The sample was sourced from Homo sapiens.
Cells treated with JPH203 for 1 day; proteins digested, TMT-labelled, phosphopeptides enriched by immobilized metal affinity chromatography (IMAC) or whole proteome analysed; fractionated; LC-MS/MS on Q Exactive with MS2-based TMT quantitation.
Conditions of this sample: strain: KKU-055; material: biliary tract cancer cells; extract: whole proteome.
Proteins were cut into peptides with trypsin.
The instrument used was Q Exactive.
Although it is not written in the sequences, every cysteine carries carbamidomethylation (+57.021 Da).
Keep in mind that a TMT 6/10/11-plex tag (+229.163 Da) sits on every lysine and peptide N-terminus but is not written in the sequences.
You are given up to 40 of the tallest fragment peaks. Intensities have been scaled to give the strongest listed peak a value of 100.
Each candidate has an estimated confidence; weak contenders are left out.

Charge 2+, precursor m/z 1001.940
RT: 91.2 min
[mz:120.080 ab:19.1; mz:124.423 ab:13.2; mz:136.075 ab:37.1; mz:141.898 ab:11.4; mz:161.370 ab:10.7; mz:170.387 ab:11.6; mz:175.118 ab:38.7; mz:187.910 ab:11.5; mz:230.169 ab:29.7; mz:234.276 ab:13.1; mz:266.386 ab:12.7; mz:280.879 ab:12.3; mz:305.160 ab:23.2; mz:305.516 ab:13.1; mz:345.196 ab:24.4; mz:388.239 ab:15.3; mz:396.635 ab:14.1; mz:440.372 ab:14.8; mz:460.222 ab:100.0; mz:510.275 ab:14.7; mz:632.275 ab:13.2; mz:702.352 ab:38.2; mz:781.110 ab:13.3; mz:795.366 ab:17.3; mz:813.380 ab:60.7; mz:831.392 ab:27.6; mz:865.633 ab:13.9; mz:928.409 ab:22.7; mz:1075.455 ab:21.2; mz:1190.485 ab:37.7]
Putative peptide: DDIEEEDDQEAYFR 0.99
Formula: C82[13C]4H124N19[15N]O35
Theoretical neutral mass: 2001.8642 Da
Backbone bonds with an ion: 7 of 13
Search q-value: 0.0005
From protein: ATP-dependent RNA helicase DDX42 (DDX42, Q86XP3)
Location: 149-162
Protein's organism: Homo sapiens
Order not fixed by the main ion series: I3-E4, E6-D7, Q9-F13
Identified fragments:
[mz:120.080 ab:19.1 immonium F; mz:124.423 ab:13.2 ?; mz:136.075 ab:37.1 immonium Y; mz:141.898 ab:11.4 ?; mz:161.370 ab:10.7 ?; mz:170.387 ab:11.6 ?; mz:175.118 ab:38.7 y1; mz:187.910 ab:11.5 ?; mz:230.169 ab:29.7 tag ion; mz:234.276 ab:13.1 ?; mz:266.386 ab:12.7 ?; mz:280.879 ab:12.3 ?; mz:305.160 ab:23.2 y2-NH3; mz:305.516 ab:13.1 ?; mz:345.196 ab:24.4 b1; mz:388.239 ab:15.3 ?; mz:396.635 ab:14.1 ?; mz:440.372 ab:14.8 ?; mz:460.222 ab:100.0 b2; mz:510.275 ab:14.7 ?; mz:632.275 ab:13.2 ?; mz:702.352 ab:38.2 b4; mz:781.110 ab:13.3 ?; mz:795.366 ab:17.3 y6-H2O; mz:813.380 ab:60.7 y6; mz:831.392 ab:27.6 b5; mz:865.633 ab:13.9 ?; mz:928.409 ab:22.7 y7; mz:1075.455 ab:21.2 b7; mz:1190.485 ab:37.7 b8]